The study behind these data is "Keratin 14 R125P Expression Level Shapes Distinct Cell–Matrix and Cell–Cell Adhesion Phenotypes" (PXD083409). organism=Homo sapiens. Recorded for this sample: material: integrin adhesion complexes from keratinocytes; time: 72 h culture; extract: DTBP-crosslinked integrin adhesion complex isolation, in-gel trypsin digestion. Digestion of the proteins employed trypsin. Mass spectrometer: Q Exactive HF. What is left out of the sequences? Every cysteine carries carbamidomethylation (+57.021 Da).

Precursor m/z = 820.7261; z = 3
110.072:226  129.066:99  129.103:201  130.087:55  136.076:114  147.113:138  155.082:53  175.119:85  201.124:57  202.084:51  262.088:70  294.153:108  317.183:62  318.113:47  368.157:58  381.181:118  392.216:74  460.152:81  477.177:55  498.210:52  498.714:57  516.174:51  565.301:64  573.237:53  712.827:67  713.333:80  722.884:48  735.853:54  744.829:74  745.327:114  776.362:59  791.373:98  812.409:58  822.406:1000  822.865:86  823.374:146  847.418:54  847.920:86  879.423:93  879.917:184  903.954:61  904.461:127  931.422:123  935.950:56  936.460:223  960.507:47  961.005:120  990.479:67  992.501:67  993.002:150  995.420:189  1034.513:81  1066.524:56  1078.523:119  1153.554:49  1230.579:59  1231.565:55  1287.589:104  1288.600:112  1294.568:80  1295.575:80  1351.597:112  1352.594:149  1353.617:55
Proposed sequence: AGSNM[Oxidation]LLIGVHGPTTPCEEVSM[Oxidation]K, 99%
Mods: oxidation on M5 and oxidation on M22
Molecular formula: C102H170N28O36S3
Calculated mass: 2459.1495 Da
Intensity explained: 52%
Backbone bonds with an ion: 11 of 22
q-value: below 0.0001
Source protein: Filamin-B (FLNB, O75369)
Location: 2540-2562
Neutral mass: 2459.156 Da
What each peak is:
Imm-H	110.072
y1-18	129.103
y8	995.420
y18(2+) 13C	993.002
y12 13C	1352.594
y1	147.113
y17-64(2+) 13C	904.461
y8-64	931.422
y3	381.181
y13(2+) 13C	745.327
y12	1351.597
y12-64 13C	1288.600
y2	294.153
y12-64	1287.589
b2	129.066
y16(2+)	879.423
y16-64(2+) 13C	847.920
b5-17	460.152
y11 13C	1295.575
y13-64(2+) 13C	713.333
y11	1294.568
y13(2+)	744.829
y18(2+)	992.501
y13-64(2+)	712.827
y3-64	317.183
y17-64(2+)	903.954
parent(2+)	1230.579
y8(2+) 13C	498.714
y17(2+)	935.950
y1-17	130.087
b5	477.177
y16-64(2+)	847.418
b6-17	573.237
y8(2+)	498.210
int PCEE	516.174
y18-64(2+)	960.507